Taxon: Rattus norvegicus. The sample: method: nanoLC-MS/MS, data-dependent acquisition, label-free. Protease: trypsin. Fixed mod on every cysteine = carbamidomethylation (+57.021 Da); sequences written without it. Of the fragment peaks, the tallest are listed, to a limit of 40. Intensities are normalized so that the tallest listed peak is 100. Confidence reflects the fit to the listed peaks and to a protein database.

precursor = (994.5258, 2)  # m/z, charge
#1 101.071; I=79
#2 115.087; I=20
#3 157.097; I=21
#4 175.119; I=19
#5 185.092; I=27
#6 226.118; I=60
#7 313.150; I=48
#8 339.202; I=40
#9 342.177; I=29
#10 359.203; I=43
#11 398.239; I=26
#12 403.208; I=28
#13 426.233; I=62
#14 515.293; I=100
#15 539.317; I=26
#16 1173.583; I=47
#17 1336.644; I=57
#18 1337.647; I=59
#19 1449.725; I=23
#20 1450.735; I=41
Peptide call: SPQLLIYGASSLQDGVPSR (99%)
Mods: none
Mass error: -0.2 ppm
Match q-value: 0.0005
Labelled peaks: immonium Q (101.071) | a2 (157.097) | y1 (175.119) | b2 (185.092) | int(PQ) (226.118) | b3 (313.150) | int(PQL) (339.202) | y3-NH3 (342.177) | y3 (359.203) | a4 (398.239) | b4 (426.233) | y5 (515.293) | b5 (539.317) | y12 (1173.583) | y13 (1336.644) | y13 13C (1337.647) | y14 (1449.725)